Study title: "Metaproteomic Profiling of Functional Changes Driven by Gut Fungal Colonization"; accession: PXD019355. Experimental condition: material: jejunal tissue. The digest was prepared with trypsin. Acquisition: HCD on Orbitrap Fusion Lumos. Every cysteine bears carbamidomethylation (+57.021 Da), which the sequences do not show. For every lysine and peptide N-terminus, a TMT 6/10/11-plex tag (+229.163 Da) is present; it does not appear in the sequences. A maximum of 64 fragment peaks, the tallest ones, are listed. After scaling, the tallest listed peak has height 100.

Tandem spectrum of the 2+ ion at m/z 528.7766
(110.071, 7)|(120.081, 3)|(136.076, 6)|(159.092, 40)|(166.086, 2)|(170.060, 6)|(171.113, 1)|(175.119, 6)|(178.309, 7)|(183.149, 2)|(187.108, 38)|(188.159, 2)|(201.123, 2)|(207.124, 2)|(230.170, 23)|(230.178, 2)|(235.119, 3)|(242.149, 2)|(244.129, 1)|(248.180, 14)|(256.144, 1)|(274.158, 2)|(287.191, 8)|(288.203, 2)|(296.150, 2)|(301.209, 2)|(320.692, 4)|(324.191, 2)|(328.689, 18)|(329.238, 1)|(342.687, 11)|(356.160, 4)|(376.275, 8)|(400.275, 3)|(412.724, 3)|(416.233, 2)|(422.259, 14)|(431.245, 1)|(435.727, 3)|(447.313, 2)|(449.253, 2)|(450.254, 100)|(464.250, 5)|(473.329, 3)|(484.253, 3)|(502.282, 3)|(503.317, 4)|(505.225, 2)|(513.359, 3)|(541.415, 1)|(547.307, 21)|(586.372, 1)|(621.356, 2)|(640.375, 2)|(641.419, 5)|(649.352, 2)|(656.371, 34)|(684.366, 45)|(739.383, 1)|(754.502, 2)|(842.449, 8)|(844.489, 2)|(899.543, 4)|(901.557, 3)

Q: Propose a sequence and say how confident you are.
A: GYPHWPA (high, 95%)

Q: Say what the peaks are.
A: immonium H at 110.071, immonium Y at 136.076, immonium W at 159.092, y2+ at 187.108, internal PH-CO at 207.124, whole tag at 230.170, internal PH at 235.119, b1+ at 287.191, b4++ at 342.687, a2+ at 422.259, b5++ at 435.727, b2+ at 450.254, b6++ at 484.253, b3+ at 547.307, a4+ at 656.371, b4+ at 684.366

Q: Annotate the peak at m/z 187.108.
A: The peak at m/z 187.108 is assigned to y2+, which represents the last 2 residues (PA), charge 1+.

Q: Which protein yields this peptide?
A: PC4 and SFRS1-interacting protein (Psip1, Q99JF8), residues 17 to 23 (shared; other genes: 3).